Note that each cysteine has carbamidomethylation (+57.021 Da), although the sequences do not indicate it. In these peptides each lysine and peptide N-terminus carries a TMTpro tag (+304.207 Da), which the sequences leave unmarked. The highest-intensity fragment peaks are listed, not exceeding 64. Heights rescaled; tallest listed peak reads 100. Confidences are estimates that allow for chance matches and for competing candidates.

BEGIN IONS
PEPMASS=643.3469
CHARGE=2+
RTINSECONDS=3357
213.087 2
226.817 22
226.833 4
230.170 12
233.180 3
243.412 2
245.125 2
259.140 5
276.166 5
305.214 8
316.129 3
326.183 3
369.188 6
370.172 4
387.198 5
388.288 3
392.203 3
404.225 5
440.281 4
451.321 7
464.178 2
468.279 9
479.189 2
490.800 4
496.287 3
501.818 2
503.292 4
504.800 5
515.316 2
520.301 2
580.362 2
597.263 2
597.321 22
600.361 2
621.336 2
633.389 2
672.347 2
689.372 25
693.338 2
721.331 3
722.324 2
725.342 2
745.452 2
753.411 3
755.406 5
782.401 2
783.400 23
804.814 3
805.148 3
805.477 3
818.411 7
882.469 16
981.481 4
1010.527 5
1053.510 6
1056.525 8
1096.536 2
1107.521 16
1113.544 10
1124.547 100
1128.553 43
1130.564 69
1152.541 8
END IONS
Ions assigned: y5 = 689.372, b3 = 783.400, b2 = 597.321, b4 = 882.469, b1 = 468.279, tag ion = 305.214, y6 = 818.411, b5 = 1010.527, y3 = 404.225, y3-NH3 = 387.198, y2 = 276.166, y2-NH3 = 259.140, a3 = 755.406, y4 = 503.292, a1 = 440.281, y5-NH3 = 672.347
What it could be:
1) YEWVQTR (99%)
Modified residues: only the fixed ones | Chemical formula: C53[13C]7H89N13[15N]2O16 | Calculated mass: 1284.6787 Da | Bonds covered: 5 of 6 | Residues the ladder does not order: T6-R7

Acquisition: Proteins were subjected to digestion with trypsin. MS instrument: Orbitrap Fusion Lumos.